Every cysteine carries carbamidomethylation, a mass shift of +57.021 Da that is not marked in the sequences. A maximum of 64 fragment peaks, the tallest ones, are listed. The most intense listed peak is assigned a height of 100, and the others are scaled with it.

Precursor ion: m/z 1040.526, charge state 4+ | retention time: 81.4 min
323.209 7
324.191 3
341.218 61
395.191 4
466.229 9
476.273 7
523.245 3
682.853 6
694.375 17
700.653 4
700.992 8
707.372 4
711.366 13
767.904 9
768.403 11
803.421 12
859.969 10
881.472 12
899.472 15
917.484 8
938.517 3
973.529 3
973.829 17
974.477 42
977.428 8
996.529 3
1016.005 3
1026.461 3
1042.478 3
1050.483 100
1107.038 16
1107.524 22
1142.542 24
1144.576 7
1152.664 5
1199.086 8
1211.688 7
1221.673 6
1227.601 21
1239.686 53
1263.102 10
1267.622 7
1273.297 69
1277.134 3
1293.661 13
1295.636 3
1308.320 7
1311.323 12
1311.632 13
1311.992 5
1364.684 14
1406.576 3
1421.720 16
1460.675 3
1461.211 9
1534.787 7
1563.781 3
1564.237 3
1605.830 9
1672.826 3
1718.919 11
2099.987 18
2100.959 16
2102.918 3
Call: NLLPAYRPNLSPPAEAGLALPPTGYRCLECGDAFSLEK via the M+1 peak
Estimated confidence: fairly high
Matched intensity: 56%; Bonds covered: 12 of 37; Protein match: Zinc finger protein 687 (ZNF687, Q8N1G0); Protein positions: 509-546; Stretches of unproven order: N1-L3, P4-L10, P12-E15, P21-E29, C30-D32, A33-F34, S35-K38
Matched peaks: [(476.273, "y4"), (694.375, "y6"), (1026.461, "y9"), (2099.987, "y18"), (1050.483, "y18++"), (700.653, "y18+++"), (1107.038, "y19++"), (1142.542, "y20++"), (1199.086, "y21++"), (1227.601, "y22++"), (1263.102, "y23++"), (1273.297, "y35+++"), (341.218, "b3"), (1152.664, "b10"), (1239.686, "b11"), (881.472, "b17++"), (973.529, "b19++"), (323.209, "b3-H2O"), (324.191, "b3-NH3"), (1221.673, "b11-H2O"), (1211.688, "a11"), (395.191, "PPAE internal"), (466.229, "PPAEA internal"), (700.992, "y18+++ M+1")]

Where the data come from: This sample is of Homo sapiens origin. The sample: strain: U2OS; treatment: hydroxyurea; time: 2 h; extract: His10-SUMO-2 conjugate purification (denaturing). Digested with trypsin. The experiment used HCD for fragmentation.